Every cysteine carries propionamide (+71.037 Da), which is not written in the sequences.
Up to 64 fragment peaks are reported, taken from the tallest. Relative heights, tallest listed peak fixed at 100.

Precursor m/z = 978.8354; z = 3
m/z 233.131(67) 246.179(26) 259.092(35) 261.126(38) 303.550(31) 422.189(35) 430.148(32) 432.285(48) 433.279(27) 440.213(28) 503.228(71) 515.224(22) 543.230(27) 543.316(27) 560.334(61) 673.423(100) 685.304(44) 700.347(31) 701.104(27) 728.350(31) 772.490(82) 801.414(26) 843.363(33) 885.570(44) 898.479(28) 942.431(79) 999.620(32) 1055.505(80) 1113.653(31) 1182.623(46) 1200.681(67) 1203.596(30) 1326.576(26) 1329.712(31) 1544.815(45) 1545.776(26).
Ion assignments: y2+ +VK at 246.179 | y4+ +SV at 432.285 | y5+ +Q at 560.334 | y6+ +I at 673.423 | y7+ +V at 772.490 | y8+ +L at 885.570 | y9+ +N at 999.620 | y10+ +N at 1113.653 | y11+ +S at 1200.681 | y12+ +E at 1329.712 | y15+ +GGT at 1544.815 | b2+ +M(ox)I at 261.126 | b5+ +GGQ at 503.228 | b7+ +PQ at 728.350 | b8+ +D at 843.363 | b9+ +V at 942.431 | b10+ +I at 1055.505 | y5-NH3+ at 543.316 | a2+ at 233.131 | int. PQDV at 440.213
Interpretation: M(ox)IGGQPQDVIFTSGGTESNNLVIQSVVK
Probability: 0.99
Calculated mass: 2933.4804 Da | Cleavages seen: 17 of 27 | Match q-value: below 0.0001 | Source protein: Selenocysteine lyase (SCLY, A2VDS1) | Protein positions: 78-105 | Protein's organism: Bos taurus | Neutral mass: 2933.484 Da | Order not shown by the fragments: M1-I2, G3-Q5, P6-Q7, F11-S13, G14-T16, S25-V26, V27-K28

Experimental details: The biological material was derived from Bos taurus. Protein cleavage by trypsin. Mass spectrometer used: Q Exactive HF.